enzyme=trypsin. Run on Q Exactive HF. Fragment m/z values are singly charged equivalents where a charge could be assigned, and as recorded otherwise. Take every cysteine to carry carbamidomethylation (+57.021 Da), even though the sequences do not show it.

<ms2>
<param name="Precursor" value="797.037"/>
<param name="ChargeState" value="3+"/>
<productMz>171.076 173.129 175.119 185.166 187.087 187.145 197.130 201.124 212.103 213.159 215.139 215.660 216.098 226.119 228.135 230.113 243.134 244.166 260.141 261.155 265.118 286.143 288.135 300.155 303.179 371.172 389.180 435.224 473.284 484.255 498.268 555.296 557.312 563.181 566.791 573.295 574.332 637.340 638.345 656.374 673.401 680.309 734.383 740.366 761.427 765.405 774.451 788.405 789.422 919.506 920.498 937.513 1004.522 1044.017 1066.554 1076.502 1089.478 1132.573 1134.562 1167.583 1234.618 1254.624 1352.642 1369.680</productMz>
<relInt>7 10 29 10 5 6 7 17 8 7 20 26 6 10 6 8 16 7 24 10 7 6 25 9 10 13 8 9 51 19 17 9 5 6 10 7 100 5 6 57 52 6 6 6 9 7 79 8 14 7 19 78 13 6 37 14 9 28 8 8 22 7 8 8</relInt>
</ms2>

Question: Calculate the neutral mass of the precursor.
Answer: It comes to 2388.089 Da, via (m/z − 1.00728) × 3.

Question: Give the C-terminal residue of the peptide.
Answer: R (arginine).

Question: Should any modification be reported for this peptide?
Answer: No, nothing to report.

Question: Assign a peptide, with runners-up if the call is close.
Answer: {"TWTLATDCADSTEYTVTGLQR": "99%"}

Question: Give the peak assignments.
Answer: internal-TV-CO at 173.129, y1 at 175.119, internal-TL-CO at 187.145, internal-TL-H2O at 197.130, internal-TV at 201.124, internal-TL at 215.139, a2 at 260.141, internal-YT at 265.118, b2 at 288.135, y2 at 303.179, b3-H2O at 371.172, b3 at 389.180, y4 at 473.284, b4-H2O at 484.255, b5-H2O at 555.296, y5-NH3 at 557.312, y5 at 574.332, y6-NH3 at 656.374, y6 at 673.401, y7 at 774.451, y8-H2O at 919.506, y8 at 937.513, y9 at 1066.554, y11 at 1254.624, y12-NH3 at 1352.642

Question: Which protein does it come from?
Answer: Titin isoform X1 (ttn.2, A0AC58GHF7), residues 11774 to 11794.

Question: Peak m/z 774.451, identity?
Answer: Peak at m/z 774.451, assigned y7: the last 7 residues (TVTGLQR), charge 1+.